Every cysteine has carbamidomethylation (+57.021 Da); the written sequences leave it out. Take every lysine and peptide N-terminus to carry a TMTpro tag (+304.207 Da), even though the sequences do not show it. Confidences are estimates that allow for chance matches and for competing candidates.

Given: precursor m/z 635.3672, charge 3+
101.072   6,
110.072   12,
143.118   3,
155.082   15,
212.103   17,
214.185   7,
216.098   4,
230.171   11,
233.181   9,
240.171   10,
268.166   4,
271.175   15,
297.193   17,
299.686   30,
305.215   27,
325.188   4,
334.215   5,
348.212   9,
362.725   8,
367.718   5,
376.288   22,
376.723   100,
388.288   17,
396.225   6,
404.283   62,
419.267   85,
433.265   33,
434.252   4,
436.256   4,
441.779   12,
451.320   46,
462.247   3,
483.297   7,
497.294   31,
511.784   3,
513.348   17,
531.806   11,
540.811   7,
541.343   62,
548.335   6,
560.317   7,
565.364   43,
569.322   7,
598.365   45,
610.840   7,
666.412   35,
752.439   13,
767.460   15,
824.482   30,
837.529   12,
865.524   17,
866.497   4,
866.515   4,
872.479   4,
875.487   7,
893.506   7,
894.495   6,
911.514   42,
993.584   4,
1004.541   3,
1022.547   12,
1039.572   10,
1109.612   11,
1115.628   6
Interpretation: VHGPGIQSGTTNK (near certain)
Modified residues: only the fixed ones
Chemical formula: C70[13C]14H140N20[15N]4O25
Monoisotopic mass: 1903.0773 Da
Backbone bonds with an ion: 12 of 12
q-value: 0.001
Species: Homo sapiens
Measured neutral mass: 1903.080 Da
Order not fixed by the main ion series: none
Fragment matches:
101.072   6 [immonium Q],
110.072   12 [immonium H],
143.118   3 [n/a],
155.082   15 [int. GP],
212.103   17 [int. GPG],
214.185   7 [n/a],
216.098   4 [int. QS],
230.171   11 [n/a],
233.181   9 [n/a],
240.171   10 [n/a],
268.166   4 [int. PGI],
271.175   15 [b2++],
297.193   17 [n/a],
299.686   30 [b3++],
305.215   27 [tag ion],
325.188   4 [int. GPGI],
334.215   5 [n/a],
348.212   9 [b4++],
362.725   8 [n/a],
367.718   5 [b5-H2O++],
376.288   22 [a1],
376.723   100 [b5++],
388.288   17 [n/a],
396.225   6 [int. PGIQ],
404.283   62 [b1],
419.267   85 [n/a],
433.265   33 [b6++],
434.252   4 [n/a],
436.256   4 [n/a],
441.779   12 [n/a],
451.320   46 [y1],
462.247   3 [n/a],
483.297   7 [n/a],
497.294   31 [b7++],
511.784   3 [n/a],
513.348   17 [a2],
531.806   11 [b8-H2O++],
540.811   7 [b8++],
541.343   62 [b2],
548.335   6 [y2-NH3],
560.317   7 [b9-H2O++],
565.364   43 [y2],
569.322   7 [b9++],
598.365   45 [b3],
610.840   7 [b10-H2O++],
666.412   35 [y3],
752.439   13 [b5],
767.460   15 [y4],
824.482   30 [y5],
837.529   12 [a6],
865.524   17 [b6],
866.497   4 [n/a],
866.515   4 [n/a],
872.479   4 [n/a],
875.487   7 [n/a],
893.506   7 [y6-H2O],
894.495   6 [y6-NH3],
911.514   42 [y6],
993.584   4 [b7],
1004.541   3 [n/a],
1022.547   12 [y7-NH3],
1039.572   10 [y7],
1109.612   11 [n/a],
1115.628   6 [n/a]

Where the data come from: Taxon: Homo sapiens. Sample details: material: cells; health: childhood B cell precursor acute lymphoblastic leukemia; extract: soluble protein after heat treatment; fraction: 57. Proteolysis: trypsin. The fragmentation method was HCD, and the measurements were made on Q Exactive HF.